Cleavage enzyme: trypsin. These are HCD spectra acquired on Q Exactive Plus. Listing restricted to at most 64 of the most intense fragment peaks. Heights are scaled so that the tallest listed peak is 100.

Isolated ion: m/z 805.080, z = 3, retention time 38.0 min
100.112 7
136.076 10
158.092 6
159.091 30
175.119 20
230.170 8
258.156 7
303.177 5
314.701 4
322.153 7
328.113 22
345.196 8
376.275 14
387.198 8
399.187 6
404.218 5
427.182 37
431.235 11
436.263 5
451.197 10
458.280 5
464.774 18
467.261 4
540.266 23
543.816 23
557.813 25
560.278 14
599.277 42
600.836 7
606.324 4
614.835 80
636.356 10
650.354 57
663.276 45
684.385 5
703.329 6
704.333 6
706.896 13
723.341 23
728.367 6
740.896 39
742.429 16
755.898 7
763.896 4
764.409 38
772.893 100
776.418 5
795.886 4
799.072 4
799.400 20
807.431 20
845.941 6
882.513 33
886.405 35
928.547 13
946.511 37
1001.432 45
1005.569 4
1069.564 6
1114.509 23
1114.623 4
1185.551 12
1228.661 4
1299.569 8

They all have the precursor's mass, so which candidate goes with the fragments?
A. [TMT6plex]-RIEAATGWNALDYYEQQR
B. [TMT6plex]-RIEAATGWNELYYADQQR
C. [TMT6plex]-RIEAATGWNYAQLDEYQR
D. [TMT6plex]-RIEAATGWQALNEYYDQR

Answer: A
Series b and y, matched ions: 21 for A, 12 for B, 11 for C and 8 for D.

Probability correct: 99%
Peak annotations: b9(2+) at 614.835, b10(2+) at 650.354, y7 at 1001.432, b12(2+) at 764.409, y6 at 886.405, W immonium at 159.091, b8(2+) at 557.813, y8 at 1114.509, y5 at 723.341, parent-NH3(3+) at 799.400, y1 at 175.119, b7(2+) at 464.774, y4 at 560.278, b11(2+) at 706.896, b7 at 928.547, y9 at 1185.551, y3 at 431.235, Y immonium at 136.076, tag ion at 230.170, b12-NH3(2+) at 755.898, b13(2+) at 845.941, y1-NH3 at 158.092, b6(2+) at 436.263, y2 at 303.177, b8 at 1114.623, b9-NH3(2+) at 606.324, b9 at 1228.661, parent-H2O(3+) at 799.072, b3(2+) at 314.701